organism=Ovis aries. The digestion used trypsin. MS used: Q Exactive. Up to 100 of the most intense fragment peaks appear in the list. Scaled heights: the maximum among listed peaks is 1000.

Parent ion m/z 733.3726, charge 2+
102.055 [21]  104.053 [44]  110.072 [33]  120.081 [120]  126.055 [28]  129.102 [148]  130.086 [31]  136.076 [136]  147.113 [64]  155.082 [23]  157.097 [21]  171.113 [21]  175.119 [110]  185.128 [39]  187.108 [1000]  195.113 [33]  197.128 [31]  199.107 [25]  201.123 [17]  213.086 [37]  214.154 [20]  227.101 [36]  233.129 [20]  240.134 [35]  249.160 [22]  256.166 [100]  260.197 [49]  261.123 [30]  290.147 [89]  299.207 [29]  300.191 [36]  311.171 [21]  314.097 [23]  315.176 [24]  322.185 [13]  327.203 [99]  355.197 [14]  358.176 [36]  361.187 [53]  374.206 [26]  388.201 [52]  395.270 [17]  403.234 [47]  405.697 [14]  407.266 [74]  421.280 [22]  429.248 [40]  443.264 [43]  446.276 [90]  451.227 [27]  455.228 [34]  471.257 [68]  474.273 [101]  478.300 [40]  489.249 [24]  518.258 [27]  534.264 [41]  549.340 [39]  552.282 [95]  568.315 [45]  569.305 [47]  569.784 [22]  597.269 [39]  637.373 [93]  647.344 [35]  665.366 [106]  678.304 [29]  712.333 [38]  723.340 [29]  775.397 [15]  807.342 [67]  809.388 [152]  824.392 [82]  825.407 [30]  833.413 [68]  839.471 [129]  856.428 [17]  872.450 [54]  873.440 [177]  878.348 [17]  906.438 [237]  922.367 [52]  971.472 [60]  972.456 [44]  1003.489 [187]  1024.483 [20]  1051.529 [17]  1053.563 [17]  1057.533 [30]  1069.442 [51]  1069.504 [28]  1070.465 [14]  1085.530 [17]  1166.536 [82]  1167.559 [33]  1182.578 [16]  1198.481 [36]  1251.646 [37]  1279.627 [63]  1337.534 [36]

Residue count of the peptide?
Length: 13 residues.

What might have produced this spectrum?
MPEKEPPPPYIPA 99%

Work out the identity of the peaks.
102.06 [imm E]; 104.05 [imm M]; 136.08 [imm Y]; 187.11 [y2]; 300.19 [y3]; 355.20 [int(PEK)]; 358.18 [int(PPY)]; 374.21 [int(PYI)]; 455.23 [int(PPPY)]; 471.26 [int(PPYI)]; 552.28 [int(PPPPY)]; 568.32 [int(PPPYI)]; 597.27 [b5-H2O]; 665.37 [int(PPPPYI)]; 712.33 [b6]; 809.39 [b7]; 906.44 [b8]; 1003.49 [b9]; 1251.65 [a11]; 1279.63 [b11]

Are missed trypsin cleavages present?
1, located after K4.

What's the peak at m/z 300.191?
m/z 300.191 represents y3, namely the last 3 residues (IPA), charge 1+.